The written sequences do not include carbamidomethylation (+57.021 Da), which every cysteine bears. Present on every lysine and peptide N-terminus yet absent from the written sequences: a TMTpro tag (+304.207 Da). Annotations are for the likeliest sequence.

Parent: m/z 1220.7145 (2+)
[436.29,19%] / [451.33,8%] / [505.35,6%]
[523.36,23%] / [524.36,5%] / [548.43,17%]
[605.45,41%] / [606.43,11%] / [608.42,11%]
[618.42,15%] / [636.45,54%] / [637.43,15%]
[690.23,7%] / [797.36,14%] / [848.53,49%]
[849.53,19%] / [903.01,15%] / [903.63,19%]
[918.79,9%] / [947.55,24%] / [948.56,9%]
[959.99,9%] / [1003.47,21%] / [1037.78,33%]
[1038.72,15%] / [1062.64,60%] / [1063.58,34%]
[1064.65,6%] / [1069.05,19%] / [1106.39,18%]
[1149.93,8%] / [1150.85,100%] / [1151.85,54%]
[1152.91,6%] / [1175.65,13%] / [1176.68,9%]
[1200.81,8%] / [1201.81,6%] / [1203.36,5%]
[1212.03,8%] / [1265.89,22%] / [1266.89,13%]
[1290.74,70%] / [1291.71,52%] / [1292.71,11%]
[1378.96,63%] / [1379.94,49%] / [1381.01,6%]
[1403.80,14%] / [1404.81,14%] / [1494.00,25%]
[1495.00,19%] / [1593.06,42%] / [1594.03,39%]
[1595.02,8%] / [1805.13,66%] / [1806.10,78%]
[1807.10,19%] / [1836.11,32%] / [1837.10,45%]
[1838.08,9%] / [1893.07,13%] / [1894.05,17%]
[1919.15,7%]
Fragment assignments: y1 (451.33); y2 (548.43); y3 (605.45); y4 (1037.78); y5 (1150.85); y6 (1265.89); y7 (1378.96); y7++ (690.23); y8 (1494.00); y9 (1593.06); y9++ (797.36); y11 (1805.13); y11++ (903.01); y12++ (959.99); y13++ (1003.47); b1 (436.29); b2 (523.36); b3 (636.45); b5 (848.53); b6 (947.55); b7 (1062.64); b8 (1175.65); b9 (1290.74); b10 (1403.80); b11 (1836.11); b11++ (918.79); b12 (1893.07); b2-H2O (505.35); b3-H2O (618.42); a3 (608.42); precursor-H2O++ (1212.03); b2 iso1 (524.36); y3 iso1 (606.43); b3 iso1 (637.43); b5 iso1 (849.53); b6 iso1 (948.56); y4 iso1 (1038.72); b7 iso1 (1063.58); y5 iso1 (1151.85); b8 iso1 (1176.68); y6 iso1 (1266.89); b9 iso1 (1291.71); y7 iso1 (1379.94); b10 iso1 (1404.81); y8 iso1 (1495.00); y9 iso1 (1594.03); y11 iso1 (1806.10); b11 iso1 (1837.10); b12 iso1 (1894.05)
Leading candidate: MSLPDVDLDLKGPK
Assignment confidence: very high
Molecular formula: C91[13C]21H189N19[15N]6O31S | Precursor error: -3.4 ppm | Bonds covered: 12 of 13 | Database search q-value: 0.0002 | Source protein: Neuroblast differentiation-associated protein AHNAK (AHNAK, Q09666) | Position in protein: 1067-1080 | Precursor neutral mass: 2439.414 Da

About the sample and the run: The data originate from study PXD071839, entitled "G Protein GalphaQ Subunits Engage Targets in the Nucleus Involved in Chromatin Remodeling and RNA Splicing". Organism(s): Homo sapiens. Experimental condition: strain: HEK293A; material: cells; extract: streptavidin pulldown of biotinylated proteins; multiplexed conditions: Galphaq(Q209L)-TurboID, Galphaq(wild type)-TurboID, TurboID-CaaX control. Proteolysis was carried out with trypsin. Peptides were fragmented with CID and the spectra were recorded on Orbitrap Fusion. Fragment masses are of low resolution, good to about 0.5 m/z.